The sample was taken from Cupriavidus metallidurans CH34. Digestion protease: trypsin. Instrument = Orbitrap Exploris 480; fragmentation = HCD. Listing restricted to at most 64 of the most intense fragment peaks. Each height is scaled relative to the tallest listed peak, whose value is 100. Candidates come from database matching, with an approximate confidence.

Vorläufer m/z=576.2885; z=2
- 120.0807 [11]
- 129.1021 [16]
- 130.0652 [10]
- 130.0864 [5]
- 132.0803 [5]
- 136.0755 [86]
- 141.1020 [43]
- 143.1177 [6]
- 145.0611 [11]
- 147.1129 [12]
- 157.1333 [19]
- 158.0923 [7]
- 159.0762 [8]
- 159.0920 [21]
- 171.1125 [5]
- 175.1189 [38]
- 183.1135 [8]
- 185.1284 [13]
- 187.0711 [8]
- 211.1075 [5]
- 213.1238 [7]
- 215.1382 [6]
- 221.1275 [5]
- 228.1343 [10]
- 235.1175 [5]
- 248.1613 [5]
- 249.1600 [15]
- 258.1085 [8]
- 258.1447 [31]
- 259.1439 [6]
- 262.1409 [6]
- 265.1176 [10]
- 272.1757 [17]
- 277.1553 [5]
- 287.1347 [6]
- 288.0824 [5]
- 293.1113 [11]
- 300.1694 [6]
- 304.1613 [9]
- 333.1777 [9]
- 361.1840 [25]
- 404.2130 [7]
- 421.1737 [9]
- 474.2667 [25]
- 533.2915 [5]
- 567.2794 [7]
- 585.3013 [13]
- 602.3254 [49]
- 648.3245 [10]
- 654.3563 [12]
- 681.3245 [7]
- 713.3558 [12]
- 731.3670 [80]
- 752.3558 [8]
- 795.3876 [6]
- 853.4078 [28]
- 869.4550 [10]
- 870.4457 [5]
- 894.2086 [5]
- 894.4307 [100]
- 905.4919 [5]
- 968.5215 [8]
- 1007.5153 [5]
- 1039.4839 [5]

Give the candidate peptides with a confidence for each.
SGLYEQIGER 99%

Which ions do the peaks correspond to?
y1 = 175.12, y2 = 304.16, y3 = 361.18, y4 = 474.27, y5 = 602.33, y6 = 731.37, y7 = 894.43, y8 = 1007.52, b2 = 145.06, b3 = 258.14, y1-NH3 = 158.09, y2-NH3 = 287.13, y5-NH3 = 585.30, y6-H2O = 713.36, p-H2O²⁺ = 567.28, internal GL-CO = 143.12, internal GE-CO = 159.08, internal GL = 171.11, internal GE = 187.07, internal LY-CO = 249.16, internal EQ = 258.11, internal YE-CO = 265.12, internal LY = 277.16, internal YE = 293.11, internal YEQ = 421.17, imm Y = 136.08